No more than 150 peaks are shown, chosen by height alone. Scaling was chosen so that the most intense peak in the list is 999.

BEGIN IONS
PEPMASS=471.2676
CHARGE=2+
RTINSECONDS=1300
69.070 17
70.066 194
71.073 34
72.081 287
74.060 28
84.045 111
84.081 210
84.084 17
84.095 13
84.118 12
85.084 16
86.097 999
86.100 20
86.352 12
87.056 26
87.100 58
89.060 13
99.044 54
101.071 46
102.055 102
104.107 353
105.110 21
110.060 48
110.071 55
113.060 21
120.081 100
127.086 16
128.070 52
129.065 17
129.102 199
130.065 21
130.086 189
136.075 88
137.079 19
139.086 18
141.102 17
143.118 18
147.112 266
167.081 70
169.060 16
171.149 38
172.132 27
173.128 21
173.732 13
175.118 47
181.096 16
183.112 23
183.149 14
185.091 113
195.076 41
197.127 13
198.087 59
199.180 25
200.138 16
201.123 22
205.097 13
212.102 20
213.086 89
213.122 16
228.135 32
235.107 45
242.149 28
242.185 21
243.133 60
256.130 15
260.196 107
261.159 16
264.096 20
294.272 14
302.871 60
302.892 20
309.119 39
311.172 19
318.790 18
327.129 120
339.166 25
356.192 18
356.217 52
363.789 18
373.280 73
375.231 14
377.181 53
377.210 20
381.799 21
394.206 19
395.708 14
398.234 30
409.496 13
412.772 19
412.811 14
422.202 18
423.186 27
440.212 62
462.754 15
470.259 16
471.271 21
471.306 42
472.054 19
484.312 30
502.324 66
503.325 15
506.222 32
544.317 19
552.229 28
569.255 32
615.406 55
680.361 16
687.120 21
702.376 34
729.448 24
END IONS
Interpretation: (+26)-EGNLELLK (80%)
Observed mass: 940.521 Da
Ions assigned: imm. E-H2O 84.05, imm. K-NH3 84.08, imm. L/I 86.10, imm. N 87.06, imm. E 102.06, a1 128.07, y1-H2O 129.10, y1-NH3 130.09, y1 147.11, a2 185.09, b2-H2O 195.08, NL-CO internal 200.14, b2 213.09, NL internal 228.14, y2-H2O 242.19, LE internal 243.13, y2 260.20, b3-H2O 309.12, b3 327.13, LEL internal 356.22, y3 373.28, b4-H2O 422.20, b4-NH3 423.19, b4 440.21, precursor-NH3^2 462.75, NLEL internal 470.26, y4-H2O 484.31, y4 502.32, y4 M+1 503.33, b5-NH3 552.23, b5 569.26, y5 615.41, y6 729.45

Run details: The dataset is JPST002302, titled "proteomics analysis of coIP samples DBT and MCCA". Source species: Mus musculus. Recorded for this sample: treatment: anti-MCCA antibody pull-down. Peptides were generated by digestion with trypsin. Tandem mass spectra were obtained on Q Exactive by means of HCD fragmentation.